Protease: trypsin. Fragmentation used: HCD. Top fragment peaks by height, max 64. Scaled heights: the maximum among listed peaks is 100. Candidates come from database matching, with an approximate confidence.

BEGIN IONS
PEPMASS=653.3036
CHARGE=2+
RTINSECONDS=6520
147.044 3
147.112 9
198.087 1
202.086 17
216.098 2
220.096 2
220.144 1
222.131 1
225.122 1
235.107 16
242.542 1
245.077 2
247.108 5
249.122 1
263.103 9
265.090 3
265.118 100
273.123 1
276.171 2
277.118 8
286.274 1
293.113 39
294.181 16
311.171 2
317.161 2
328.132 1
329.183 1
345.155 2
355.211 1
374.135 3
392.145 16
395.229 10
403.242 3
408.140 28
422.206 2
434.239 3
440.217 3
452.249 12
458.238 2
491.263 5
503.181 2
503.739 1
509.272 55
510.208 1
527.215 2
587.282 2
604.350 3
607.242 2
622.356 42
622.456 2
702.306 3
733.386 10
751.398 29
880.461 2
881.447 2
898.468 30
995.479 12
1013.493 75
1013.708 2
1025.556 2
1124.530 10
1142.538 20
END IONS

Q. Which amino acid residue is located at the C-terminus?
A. That is lysine (K).

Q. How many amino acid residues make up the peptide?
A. Residue count: 11.

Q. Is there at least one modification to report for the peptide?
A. Modifications to report: none.

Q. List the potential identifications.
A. YEDFELGGTFK, secure

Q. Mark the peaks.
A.
147.112  y1
198.087  int(GGT-H2O)
216.098  int(GGT)
235.107  int(DF-CO)
245.077  int(ED)
249.122  int(TF)
263.103  int(DF)
265.118  a2
276.171  y2-H2O
277.118  int(FE)
293.113  b2
294.181  y2
329.183  int(LGGT)
374.135  int(EDF-H2O)
392.145  int(EDF)
395.229  y3
408.140  b3
434.239  y4-H2O
452.249  y4
491.263  y5-H2O
509.272  y5
604.350  y6-H2O
622.356  y6
733.386  y7-H2O
751.398  y7
880.461  y8-H2O
881.447  y8-NH3
898.468  y8
995.479  y9-H2O
1013.493  y9
1124.530  y10-H2O
1142.538  y10

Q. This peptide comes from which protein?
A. Protease 7 (ompT, P58603, Escherichia coli), residues 209 to 219.

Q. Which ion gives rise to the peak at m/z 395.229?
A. The peak at m/z 395.229 belongs to y3, i.e. the last 3 residues (TFK), charge 1+.

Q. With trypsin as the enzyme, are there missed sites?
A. None were missed.